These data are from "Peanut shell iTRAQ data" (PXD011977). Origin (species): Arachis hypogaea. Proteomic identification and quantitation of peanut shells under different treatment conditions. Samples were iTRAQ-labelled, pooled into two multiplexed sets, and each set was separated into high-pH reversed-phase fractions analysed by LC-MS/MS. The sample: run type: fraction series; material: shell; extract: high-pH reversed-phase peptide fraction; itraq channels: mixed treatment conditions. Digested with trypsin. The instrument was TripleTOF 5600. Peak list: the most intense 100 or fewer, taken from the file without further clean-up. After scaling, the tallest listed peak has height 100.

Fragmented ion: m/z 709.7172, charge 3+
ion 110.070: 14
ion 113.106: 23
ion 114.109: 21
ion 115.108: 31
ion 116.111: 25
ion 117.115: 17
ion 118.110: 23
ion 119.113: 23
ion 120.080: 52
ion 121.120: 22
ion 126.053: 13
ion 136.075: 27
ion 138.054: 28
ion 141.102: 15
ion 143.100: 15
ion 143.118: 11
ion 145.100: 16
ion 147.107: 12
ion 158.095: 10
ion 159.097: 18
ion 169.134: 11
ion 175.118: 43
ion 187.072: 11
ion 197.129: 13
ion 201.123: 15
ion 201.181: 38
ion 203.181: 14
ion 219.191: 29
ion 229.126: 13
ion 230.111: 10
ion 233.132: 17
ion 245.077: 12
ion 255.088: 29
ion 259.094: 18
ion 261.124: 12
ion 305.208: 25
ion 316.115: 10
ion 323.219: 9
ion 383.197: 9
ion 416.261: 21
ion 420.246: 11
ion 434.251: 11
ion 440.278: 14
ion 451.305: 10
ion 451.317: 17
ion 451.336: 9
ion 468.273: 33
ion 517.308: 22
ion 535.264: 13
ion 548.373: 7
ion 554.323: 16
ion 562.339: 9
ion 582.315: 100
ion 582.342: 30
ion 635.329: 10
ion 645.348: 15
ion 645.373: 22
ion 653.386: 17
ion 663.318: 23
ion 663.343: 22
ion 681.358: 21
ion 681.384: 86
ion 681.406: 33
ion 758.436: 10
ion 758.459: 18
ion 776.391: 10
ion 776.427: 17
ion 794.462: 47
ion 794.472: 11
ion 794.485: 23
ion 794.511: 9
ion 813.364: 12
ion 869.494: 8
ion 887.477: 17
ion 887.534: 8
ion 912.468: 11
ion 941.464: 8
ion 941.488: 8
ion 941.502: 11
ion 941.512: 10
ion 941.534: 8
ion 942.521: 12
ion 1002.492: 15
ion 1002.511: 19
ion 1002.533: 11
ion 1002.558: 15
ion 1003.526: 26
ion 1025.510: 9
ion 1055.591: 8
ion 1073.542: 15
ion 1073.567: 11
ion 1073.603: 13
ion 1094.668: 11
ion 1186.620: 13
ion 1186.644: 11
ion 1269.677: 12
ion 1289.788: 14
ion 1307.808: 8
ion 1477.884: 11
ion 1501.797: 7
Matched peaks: 175.118 is y1, 416.261 is y4, 517.308 is y5, 645.373 is y6, 758.459 is y7, 887.477 is y8, 1002.511 is y9, 1073.567 is y10, 1186.644 is y11, 468.273 is b1, 582.315 is b2, 681.384 is b3, 794.472 is b4, 941.502 is b5, 158.095 is y1-NH3, 229.126 is y2-NH3, 869.494 is y8-H2O, 1269.677 is y12-CH4SO, 440.278 is a1, 554.323 is a2, 653.386 is a3, 316.115 is internal ADE, 136.075 is Y immonium, 113.106 is reporter, 114.109 is reporter, 115.108 is reporter, 116.111 is reporter, 117.115 is reporter, 118.110 is reporter, 119.113 is reporter, 121.120 is reporter
Putative IDs:
- [+304.2054]-YNVLM[+15.9949]IADEIQTGLAR (confident, 99%)
Elemental formula: C86[13C]7H155N24[15N]O29S; Backbone bonds with an ion: 13 of 15; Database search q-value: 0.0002; Observed mass: 2126.130 Da